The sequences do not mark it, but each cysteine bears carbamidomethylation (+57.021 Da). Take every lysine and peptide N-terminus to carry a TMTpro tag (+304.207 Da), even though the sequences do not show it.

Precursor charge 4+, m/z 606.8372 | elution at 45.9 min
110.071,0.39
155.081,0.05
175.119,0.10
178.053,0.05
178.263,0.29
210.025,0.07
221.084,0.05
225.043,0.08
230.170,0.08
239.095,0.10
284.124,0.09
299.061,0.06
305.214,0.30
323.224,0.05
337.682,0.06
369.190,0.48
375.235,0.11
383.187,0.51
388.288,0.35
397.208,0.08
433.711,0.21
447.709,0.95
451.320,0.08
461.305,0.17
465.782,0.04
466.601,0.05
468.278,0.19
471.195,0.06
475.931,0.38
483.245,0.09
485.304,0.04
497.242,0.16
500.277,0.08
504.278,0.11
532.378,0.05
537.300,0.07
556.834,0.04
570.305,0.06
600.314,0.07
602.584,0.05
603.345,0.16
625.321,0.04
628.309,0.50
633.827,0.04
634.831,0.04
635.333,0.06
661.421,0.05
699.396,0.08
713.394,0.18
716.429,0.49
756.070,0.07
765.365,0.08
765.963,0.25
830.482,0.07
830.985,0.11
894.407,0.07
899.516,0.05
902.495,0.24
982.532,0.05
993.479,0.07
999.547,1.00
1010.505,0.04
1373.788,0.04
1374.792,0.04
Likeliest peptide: YCHEVKPGEIVEISR
Est. probability: 99%
PTMs: only the fixed ones
Formula: C95[13C]14H176N24[15N]4O31S
Matched intensity: 69%
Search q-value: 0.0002
From protein: Amidophosphoribosyltransferase (Ppat, Q8CIH9)
Protein positions: 246-260
Organism: Mus musculus
Neutral mass: 2423.320 Da
Stretches of unproven order: G8-E9, I13-S14
Matched peaks: {"110.07": "imm(H)", "155.08": "internal PG", "175.12": "y1", "284.12": "internal PGE", "305.21": "whole tag", "375.24": "y3", "383.19": "b3²⁺", "397.21": "internal PGEI", "447.71": "b4²⁺", "468.28": "b1", "475.93": "b6³⁺", "497.24": "b5²⁺", "500.28": "y9²⁺", "504.28": "y4", "532.38": "internal VK", "570.31": "b9³⁺", "600.31": "a2", "602.58": "parent-NH3⁴⁺", "603.35": "y5", "625.32": "internal PGEIVE", "628.31": "b2", "661.42": "internal EVK", "713.39": "b6²⁺", "716.43": "y6", "765.37": "b3", "765.96": "y11²⁺", "830.48": "y12²⁺", "830.99": "y12²⁺ iso1", "894.41": "b4", "902.50": "y8", "993.48": "b5", "999.55": "y9"}

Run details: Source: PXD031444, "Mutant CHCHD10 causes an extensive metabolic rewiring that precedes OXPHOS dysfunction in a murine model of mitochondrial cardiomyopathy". This sample is of Mus musculus origin. Sample details: material: heart. The protein sample was treated with trypsin for digestion. The measurements used Orbitrap Fusion Lumos as the mass spectrometer and HCD for fragmentation.